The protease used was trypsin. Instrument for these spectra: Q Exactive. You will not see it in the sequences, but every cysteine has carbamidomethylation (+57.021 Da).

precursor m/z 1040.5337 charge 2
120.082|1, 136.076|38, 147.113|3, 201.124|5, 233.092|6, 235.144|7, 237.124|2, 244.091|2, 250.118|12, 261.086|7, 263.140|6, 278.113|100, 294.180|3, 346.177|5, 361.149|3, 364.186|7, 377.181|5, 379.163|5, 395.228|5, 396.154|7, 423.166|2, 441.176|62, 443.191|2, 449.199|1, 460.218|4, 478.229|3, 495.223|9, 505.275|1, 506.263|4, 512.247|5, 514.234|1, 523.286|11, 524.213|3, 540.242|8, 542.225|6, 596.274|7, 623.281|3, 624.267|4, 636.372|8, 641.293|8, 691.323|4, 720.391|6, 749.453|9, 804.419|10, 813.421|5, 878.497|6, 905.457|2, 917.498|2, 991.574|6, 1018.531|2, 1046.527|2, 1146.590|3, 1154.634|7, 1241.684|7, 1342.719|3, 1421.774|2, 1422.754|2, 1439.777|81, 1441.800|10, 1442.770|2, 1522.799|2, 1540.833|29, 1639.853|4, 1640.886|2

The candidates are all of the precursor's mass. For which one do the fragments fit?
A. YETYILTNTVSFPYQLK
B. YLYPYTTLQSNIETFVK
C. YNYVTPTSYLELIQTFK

YNYVTPTSYLELIQTFK (C).

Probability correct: 99%
Explained peaks: 147.113 is y1; 294.180 is y2; 395.228 is y3; 523.286 is y4; 636.372 is y5; 749.453 is y6; 878.497 is y7; 991.574 is y8; 1154.634 is y9; 1241.684 is y10; 1342.719 is y11; 1439.777 is y12; 720.391 is y12++; 1540.833 is y13; 278.113 is b2; 441.176 is b3; 540.242 is b4; 641.293 is b5; 505.275 is y4-H2O; 506.263 is y4-NH3; 1421.774 is y12-H2O; 1422.754 is y12-NH3; 1522.799 is y13-H2O; 261.086 is b2-NH3; 423.166 is b3-H2O; 623.281 is b5-H2O; 624.267 is b5-NH3; 250.118 is a2; 512.247 is a4; 201.124 is internal-VT; 235.144 is internal-YV-CO; 263.140 is internal-YV; 346.177 is internal-YVT-H2O; 364.186 is internal-YVT; 377.181 is internal-NYV; 478.229 is internal-NYVT; 120.082 is immonium F; 136.076 is immonium Y